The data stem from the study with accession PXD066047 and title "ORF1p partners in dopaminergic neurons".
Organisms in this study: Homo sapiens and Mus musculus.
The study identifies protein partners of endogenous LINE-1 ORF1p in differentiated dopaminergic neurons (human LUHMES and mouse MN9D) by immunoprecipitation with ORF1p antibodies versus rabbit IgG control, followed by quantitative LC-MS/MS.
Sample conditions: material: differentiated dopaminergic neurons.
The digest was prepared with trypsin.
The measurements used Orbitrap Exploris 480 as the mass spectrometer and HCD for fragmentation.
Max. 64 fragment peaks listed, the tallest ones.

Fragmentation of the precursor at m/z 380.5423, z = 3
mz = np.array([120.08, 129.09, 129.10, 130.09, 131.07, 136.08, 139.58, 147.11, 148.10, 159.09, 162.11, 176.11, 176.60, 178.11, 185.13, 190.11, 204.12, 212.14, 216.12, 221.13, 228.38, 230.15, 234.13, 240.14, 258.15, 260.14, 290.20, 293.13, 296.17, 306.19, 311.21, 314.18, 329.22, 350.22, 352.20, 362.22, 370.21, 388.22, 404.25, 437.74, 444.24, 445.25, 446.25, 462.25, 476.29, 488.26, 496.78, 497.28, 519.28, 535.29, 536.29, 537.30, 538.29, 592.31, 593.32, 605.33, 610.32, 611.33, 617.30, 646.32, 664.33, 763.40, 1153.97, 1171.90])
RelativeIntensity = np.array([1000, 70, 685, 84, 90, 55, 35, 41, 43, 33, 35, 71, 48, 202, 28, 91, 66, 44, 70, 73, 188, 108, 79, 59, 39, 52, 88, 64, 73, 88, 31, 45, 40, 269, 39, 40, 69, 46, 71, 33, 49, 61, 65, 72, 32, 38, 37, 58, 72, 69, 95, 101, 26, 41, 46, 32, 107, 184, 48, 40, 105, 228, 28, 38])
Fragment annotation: 147.11 y1 +K | 404.25 y3 +KE | 535.29 y4 +M | 664.33 y5 +E | 763.40 y6 +V | 446.25 y7 2+ +K | 496.78 y8 2+ +T | 476.29 b4 | 605.33 b5 +E | 129.10 y1-H2O | 130.09 y1-NH3 | 258.15 y2-H2O | 646.32 y5-H2O | 437.74 y7-NH3 2+ | 488.26 y8-NH3 2+ | 221.13 a2 | 311.21 int. TKV-H2O | 329.22 int. TKV | 120.08 F immonium
Proposed peptide: FTKVEMKEK [99%]
Precursor error: -0.5 ppm | Intensity explained: 45% | Cleavages seen: 7 of 8 | Residues whose order the peaks leave open: K7-E8